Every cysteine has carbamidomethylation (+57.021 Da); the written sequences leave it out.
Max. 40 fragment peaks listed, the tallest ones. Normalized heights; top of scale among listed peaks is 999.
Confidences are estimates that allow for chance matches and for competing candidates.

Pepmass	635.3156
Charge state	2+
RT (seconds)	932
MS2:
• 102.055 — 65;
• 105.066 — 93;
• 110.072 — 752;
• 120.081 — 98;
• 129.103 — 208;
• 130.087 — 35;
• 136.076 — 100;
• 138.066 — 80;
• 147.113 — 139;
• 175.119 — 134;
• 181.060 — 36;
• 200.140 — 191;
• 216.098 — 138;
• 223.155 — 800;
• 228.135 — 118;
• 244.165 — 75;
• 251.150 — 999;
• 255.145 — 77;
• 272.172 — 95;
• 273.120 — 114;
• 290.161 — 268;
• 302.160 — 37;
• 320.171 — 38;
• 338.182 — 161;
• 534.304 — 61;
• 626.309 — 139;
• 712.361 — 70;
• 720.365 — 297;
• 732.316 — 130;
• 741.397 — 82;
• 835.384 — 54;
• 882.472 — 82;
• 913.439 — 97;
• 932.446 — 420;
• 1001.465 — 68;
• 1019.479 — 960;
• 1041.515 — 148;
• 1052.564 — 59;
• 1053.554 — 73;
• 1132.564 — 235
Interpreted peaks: 110.072 -> imm H, 136.076 -> imm Y, 175.119 -> y1, 223.155 -> a2, 251.150 -> b2, 255.145 -> y2-17, 272.172 -> y2, 320.171 -> b3-18, 338.182 -> b3, 534.304 -> y4, 626.309 -> parent-18^2, 720.365 -> y6, 932.446 -> y8, 1001.465 -> y9-18, 1019.479 -> y9, 1132.564 -> y10
ID: HLSPDGQ[Deamidated]YVPR (secure, 99%)
Formula: C56H84N16O18; Protein: Anterior gradient protein 2 homolog (AGR2, O95994); Position in protein: 117-127; Organism: Homo sapiens; Observed mass: 1268.617 Da; Residues the ladder does not order: P4-D5, G6-Q7, Y8-V9

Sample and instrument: The origin of the sample is Homo sapiens. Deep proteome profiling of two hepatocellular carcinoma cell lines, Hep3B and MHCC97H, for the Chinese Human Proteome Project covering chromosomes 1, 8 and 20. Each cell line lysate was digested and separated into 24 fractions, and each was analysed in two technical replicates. Recorded for this sample: run type: fraction series; strain: MHCC97H; material: cells; health: hepatocellular carcinoma; method: Q Exactive, data-dependent LC-MS/MS; fraction: fraction 21. Fragmented by HCD.